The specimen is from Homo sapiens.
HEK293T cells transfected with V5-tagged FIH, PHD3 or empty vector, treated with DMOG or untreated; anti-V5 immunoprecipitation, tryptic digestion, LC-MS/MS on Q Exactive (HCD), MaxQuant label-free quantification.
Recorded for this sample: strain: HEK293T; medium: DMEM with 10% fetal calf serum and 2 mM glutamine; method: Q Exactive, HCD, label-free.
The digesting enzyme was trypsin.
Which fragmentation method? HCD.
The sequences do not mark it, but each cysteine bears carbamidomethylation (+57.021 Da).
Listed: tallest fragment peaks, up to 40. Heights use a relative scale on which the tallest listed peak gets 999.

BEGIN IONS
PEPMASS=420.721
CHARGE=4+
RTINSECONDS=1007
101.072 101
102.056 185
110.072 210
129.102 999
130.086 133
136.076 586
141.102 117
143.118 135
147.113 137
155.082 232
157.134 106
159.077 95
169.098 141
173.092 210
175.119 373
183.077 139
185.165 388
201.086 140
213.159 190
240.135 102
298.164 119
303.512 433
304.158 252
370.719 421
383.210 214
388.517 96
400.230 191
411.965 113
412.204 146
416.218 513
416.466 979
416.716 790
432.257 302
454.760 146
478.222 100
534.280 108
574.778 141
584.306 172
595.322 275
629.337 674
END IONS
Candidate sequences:
1. QEKEEKEAIYKER - 90%
Modifications: none
Chemical formula: C72H118N20O26
Intensity explained: 42%
Bond coverage: 4 of 12
Protein match: ATP-dependent DNA/RNA helicase DHX36 (DHX36, Q9H2U1)
Position in protein: 430-442
Identified fragments: 175.119 (y1); 304.158 (y2); 432.257 (y3); 595.322 (y4); 298.164 (y4²⁺); 478.222 (b8-NH3²⁺); 101.072 (a1); 416.218 (precursor-H2O⁴⁺); 416.466 (precursor-NH3⁴⁺); 102.056 (Imm-E); 136.076 (Imm-Y); 416.716 (precursor-NH3⁴⁺+i)